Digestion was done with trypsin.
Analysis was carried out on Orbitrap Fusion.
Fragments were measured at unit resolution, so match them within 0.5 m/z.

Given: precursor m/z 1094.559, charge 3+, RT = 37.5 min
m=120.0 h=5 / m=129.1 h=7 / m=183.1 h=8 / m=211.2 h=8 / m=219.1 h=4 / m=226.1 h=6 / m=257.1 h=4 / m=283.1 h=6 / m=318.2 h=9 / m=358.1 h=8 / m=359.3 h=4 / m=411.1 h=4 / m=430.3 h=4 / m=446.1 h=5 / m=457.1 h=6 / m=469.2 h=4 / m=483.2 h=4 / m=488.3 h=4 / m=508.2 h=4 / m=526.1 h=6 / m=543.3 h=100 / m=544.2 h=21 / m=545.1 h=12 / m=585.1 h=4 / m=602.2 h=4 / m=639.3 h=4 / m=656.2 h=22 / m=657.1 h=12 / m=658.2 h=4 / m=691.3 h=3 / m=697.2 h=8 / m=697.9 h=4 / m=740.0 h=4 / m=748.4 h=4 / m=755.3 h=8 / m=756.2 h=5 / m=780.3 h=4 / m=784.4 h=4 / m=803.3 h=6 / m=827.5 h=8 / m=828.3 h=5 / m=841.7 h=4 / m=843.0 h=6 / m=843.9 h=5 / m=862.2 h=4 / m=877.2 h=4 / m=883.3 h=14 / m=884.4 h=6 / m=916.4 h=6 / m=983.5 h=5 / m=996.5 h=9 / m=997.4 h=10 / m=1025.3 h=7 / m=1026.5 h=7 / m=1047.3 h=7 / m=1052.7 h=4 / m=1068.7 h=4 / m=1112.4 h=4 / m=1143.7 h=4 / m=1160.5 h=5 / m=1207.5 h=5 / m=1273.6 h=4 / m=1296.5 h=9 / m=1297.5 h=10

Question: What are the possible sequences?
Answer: SDLFFHDYSLAPLFVQQNYLQVLPQGNK - 99%

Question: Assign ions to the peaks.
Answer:
- 120.0: immonium F
- 318.2: y3
- 446.1: y4
- 543.3: y5
- 544.2: y5 13C
- 639.3: y6-NH3
- 656.2: y6
- 657.1: y6 13C
- 697.2: b12^2
- 755.3: y7
- 827.5: b14^2
- 862.2: b7
- 883.3: y8
- 884.4: y8 13C
- 996.5: y9
- 997.4: a8
- 1025.3: b8
- 1112.4: b9
- 1143.7: b19^2
- 1207.5: b10-H2O
- 1273.6: y11
- 1296.5: b11